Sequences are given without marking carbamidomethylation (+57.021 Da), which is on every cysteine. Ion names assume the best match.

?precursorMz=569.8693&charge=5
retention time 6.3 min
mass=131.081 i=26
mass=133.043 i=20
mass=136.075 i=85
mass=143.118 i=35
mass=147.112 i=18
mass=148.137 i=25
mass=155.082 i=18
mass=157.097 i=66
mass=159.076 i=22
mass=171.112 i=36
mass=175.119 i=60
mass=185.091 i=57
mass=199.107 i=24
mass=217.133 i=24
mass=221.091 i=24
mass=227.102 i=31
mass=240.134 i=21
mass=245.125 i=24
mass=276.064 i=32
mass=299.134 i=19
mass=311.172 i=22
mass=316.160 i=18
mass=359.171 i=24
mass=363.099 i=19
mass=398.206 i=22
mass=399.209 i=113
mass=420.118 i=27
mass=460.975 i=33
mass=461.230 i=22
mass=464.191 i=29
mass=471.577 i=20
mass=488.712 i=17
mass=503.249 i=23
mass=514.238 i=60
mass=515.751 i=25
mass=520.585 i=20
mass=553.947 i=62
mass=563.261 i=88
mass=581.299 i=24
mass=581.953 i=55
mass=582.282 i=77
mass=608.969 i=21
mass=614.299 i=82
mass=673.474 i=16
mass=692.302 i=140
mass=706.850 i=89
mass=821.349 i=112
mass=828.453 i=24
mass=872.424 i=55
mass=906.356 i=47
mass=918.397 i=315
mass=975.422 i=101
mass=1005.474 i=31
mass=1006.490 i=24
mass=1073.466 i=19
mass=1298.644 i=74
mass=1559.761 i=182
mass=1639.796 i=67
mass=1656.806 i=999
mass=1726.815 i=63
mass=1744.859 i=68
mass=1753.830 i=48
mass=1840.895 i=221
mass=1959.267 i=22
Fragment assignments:
y1 +R: 175.119
y3 +SH: 399.209
y4 +D: 514.238
y9: 1005.474
y9 2+: 503.249
y10 2+ +R: 581.299
y11 +H: 1298.644
y12 2+ +N: 706.850
y12 3+: 471.577
y13 +F: 1559.761
y13 3+: 520.585
y14 +P: 1656.806
y15 2+ +S: 872.424
y15 3+: 581.953
y16 +P: 1840.895
y16 3+: 614.299
b2 +VA: 171.112
b10: 906.356
y14-NH3: 1639.796
y15-NH3: 1726.815
b3-H2O: 240.134
b4-H2O: 311.172
b5-H2O: 398.206
a2: 143.118
internal AS-CO: 131.081
internal PG: 155.082
internal PS-CO: 157.097
internal AS: 159.076
internal PS: 185.091
internal CD: 276.064
internal PFN: 359.171
internal SCD: 363.099
internal GSCD: 420.118
imm. C(cam): 133.043
Assignment: VASASAGSCDVPSPFNHRPGSHLDSHR
Est. probability: 0.99
Elemental formula: C118H181N41O40S; Theoretical neutral mass: 2844.3110 Da; Precursor mass error: -0.3 ppm; Matched intensity: 64%; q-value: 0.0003; Observed mass: 2844.310 Da; Residues whose order the peaks leave open: V1-A2, S3-D10, P19-L23, S25-H26

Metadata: The sample: material: cells. Proteins were proteolysed with trypsin. Data were collected on Orbitrap Fusion Lumos.